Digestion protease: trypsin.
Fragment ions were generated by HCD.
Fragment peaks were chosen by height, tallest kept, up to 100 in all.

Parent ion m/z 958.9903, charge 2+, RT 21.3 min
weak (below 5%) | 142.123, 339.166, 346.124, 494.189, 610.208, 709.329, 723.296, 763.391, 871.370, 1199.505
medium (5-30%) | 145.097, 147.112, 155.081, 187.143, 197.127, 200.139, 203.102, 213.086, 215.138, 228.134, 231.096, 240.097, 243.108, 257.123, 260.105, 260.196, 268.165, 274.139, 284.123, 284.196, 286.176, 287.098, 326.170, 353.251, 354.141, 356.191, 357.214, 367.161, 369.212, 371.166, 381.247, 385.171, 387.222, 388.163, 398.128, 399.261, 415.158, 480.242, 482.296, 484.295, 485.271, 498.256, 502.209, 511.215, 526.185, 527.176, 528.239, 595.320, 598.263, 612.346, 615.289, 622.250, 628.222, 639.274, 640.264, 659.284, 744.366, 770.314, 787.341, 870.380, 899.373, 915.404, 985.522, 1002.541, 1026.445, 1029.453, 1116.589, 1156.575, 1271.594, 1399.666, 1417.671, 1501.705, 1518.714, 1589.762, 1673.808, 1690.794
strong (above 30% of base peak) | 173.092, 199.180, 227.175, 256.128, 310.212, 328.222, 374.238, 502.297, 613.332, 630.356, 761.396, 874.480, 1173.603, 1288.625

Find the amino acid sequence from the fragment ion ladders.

The precursor, m/z 958.9903 with charge state 2+, has neutral mass 1915.966 Da.

Here is the y series, read from the C-terminus and starting from water plus a proton (19.018):
y1 147.112: +128.094 = K
y2 260.196: +113.084 = L/I
y3 374.238: +114.042 = N
y4 502.297: +128.059 = Q
y5 630.356: +128.059 = Q
y6 761.396: +131.040 = M
y7 874.480: +113.084 = L/I
y8 1002.541: +128.061 = Q
y9 1116.589: +114.048 = N
y10 1173.603: +57.014 = G
y11 1288.625: +115.022 = a gap consistent with D
y12 1417.671: +129.046 = E
y13 1518.714: +101.043 = T
y14 1589.762: +71.048 = A
y15 1690.794: +101.032 = T
Last y ion to whole peptide (MH+): 226.18 = a gap consistent with L/I + L/I

The b ladder begins at 1.007 (a proton) and is read from the N-terminus:
b2 227.175: +226.168 = a gap consistent with L/I + L/I
b3 328.222: +101.047 = T
b4 399.261: +71.039 = A
b? 1156.575: +757.314 = an open gap

These steps get as far as [gap 226.168]TATE[gap 115.022]GNQLMQQNLK, leaving the gaps open. I and L are not distinguished.

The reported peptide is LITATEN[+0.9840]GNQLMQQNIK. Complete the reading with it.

- LI: calculated 226.168, observed 226.168
- N[+0.9840]: calculated 115.027, observed 115.022
Its calculated mass is 1915.967 Da, and the precursor gives 1915.966.

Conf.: high
Ion assignments: 145.097 = internal TA-28, 147.112 = y1, 155.081 = internal TA-18, 173.092 = internal TA, 187.143 = internal IT-28, 197.127 = internal IT-18, 199.180 = a2, 200.139 = internal NI-28, 203.102 = internal TE-28, 213.086 = internal TE-18, 215.138 = internal IT, 227.175 = b2, 228.134 = internal NI, 231.096 = internal TE, 243.108 = internal NQ, 256.128 = internal TAT-18, 257.123 = internal QQ, 260.105 = internal MQ, 260.196 = y2, 268.165 = internal ITA-18, 274.139 = internal TAT, 286.176 = internal ITA, 287.098 = internal N[+0.9840]GN, 310.212 = b3-18, 328.222 = b3, 346.124 = internal TEN[+0.9840], 356.191 = internal NQL, 357.214 = y3-17, 371.166 = internal QQN, 374.238 = y3, 381.247 = b4-18, 387.222 = internal ITAT, 388.163 = internal MQQ, 399.261 = b4, 415.158 = internal N[+0.9840]GNQ, 482.296 = b5-18, 485.271 = y4-17, 502.209 = internal MQQN, 502.297 = y4, 613.332 = y5-17, 630.356 = y5, 761.396 = y6, 874.480 = y7, 1002.541 = y8, 1116.589 = y9, 1156.575 = b11, 1173.603 = y10, 1271.594 = y11-17, 1288.625 = y11, 1399.666 = y12-18, 1417.671 = y12, 1501.705 = y13-17, 1518.714 = y13, 1589.762 = y14, 1690.794 = y15